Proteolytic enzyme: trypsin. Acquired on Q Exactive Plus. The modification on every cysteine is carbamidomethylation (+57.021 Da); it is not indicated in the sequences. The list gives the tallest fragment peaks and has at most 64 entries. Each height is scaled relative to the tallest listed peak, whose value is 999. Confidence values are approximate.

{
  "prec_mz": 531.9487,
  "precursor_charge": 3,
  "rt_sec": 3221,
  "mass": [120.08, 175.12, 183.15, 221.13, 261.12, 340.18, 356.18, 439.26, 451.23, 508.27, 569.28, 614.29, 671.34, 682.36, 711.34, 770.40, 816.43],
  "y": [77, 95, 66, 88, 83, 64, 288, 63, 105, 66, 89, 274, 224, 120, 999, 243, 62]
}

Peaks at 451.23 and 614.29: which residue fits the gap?
The observed gap, 163.06, agrees with the residue mass of tyrosine (Y), 163.06.

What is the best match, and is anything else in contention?
YPAPLEVLPYFER [0.99]

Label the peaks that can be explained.
- y1, 175.12
- y3, 451.23
- y4, 614.29
- y5, 711.34
- y5^2+, 356.18
- b2, 261.12
- b6, 671.34
- b7, 770.40
- int. PLE, 340.18
- int. PLEV, 439.26
- int. PAPLE, 508.27
- imm F, 120.08

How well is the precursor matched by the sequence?
By calculation the m/z is 531.9486, which means an error of +0.2 ppm.

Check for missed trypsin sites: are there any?
No missed cleavages.